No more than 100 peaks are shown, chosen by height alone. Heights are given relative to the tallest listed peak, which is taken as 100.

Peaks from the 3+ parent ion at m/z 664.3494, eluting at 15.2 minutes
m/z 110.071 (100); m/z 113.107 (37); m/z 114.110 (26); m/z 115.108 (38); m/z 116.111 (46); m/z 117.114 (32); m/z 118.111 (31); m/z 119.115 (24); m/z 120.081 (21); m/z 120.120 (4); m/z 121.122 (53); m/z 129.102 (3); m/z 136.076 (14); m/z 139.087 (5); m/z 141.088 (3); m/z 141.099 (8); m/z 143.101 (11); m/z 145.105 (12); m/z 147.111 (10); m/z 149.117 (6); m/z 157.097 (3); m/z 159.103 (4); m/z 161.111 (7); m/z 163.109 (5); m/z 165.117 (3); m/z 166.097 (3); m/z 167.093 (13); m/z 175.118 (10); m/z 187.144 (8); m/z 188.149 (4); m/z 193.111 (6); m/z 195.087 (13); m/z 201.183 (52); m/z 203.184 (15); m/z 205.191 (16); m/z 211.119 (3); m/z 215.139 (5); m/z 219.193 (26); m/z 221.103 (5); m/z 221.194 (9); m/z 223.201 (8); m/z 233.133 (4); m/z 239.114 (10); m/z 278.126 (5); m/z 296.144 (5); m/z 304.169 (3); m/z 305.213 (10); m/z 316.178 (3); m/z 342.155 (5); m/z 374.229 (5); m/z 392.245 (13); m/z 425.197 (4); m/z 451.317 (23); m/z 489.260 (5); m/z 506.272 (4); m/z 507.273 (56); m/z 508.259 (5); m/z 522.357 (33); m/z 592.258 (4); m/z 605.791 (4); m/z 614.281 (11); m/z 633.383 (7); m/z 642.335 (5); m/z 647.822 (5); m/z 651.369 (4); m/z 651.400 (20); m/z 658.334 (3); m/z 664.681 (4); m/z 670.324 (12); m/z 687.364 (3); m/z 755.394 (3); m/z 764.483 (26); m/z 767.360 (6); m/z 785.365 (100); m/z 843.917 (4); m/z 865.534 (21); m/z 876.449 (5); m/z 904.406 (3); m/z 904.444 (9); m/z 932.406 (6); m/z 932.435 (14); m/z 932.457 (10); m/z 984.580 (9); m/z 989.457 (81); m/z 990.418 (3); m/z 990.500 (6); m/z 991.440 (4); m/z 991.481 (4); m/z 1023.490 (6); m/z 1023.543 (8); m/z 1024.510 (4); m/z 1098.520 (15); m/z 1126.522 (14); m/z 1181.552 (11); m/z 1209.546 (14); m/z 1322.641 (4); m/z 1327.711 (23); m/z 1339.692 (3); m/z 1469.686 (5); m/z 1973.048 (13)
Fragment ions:
immonium H: 110.07
tag reporter: 113.11
tag reporter: 114.11
tag reporter: 115.11
tag reporter: 116.11
tag reporter: 117.11
tag reporter: 118.11
tag reporter: 119.12
tag reporter: 120.12
tag reporter: 121.12
immonium Y: 136.08
internal-GH-CO: 167.09
internal-TL-CO: 187.14
internal-GH: 195.09
internal-HT-CO: 211.12
internal-TL: 215.14
internal-HT-H2O: 221.10
internal-HT: 239.11
intact tag: 305.21
internal-FGH: 342.16
y4-NH3^2+: 374.23
b1: 392.25
y1: 451.32
b2-H2O: 489.26
b2: 507.27
y2: 522.36
b8^2+: 614.28
y3-H2O: 633.38
a3: 642.34
y3: 651.40
y4: 764.48
b4-H2O: 767.36
b4: 785.37
y5: 865.53
b5: 932.44
y6-H2O: 984.58
b6: 989.46
a7: 1098.52
b7: 1126.52
b8-H2O: 1209.55
b9-H2O: 1322.64
b10: 1469.69
Top candidate: [+304.2054]-SDYDFGHTLEAK[+304.2054]
Probability: 0.99
Modified residues: an iTRAQ 8-plex tag on the N-terminus and an iTRAQ 8-plex tag on K12; Molecular formula: C75[13C]14H135N21[15N]2O28; Calculated monoisotopic mass: 1990.0257 Da; Bonds covered: 10 of 11; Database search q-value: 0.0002; From protein: Protein disulfide-isomerase (Ahy_A07g033739, A0A445C9Y8); Species: Arachis hypogaea; Precursor neutral mass: 1990.026 Da; Residues whose order the peaks leave open: Y3-D4

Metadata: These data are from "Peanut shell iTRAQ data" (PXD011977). Species: Arachis hypogaea. Recorded for this sample: run type: fraction series; material: shell; extract: high-pH reversed-phase peptide fraction; itraq channels: mixed treatment conditions. Enzymatic digestion was performed using trypsin. Note that the instrument was TripleTOF 5600.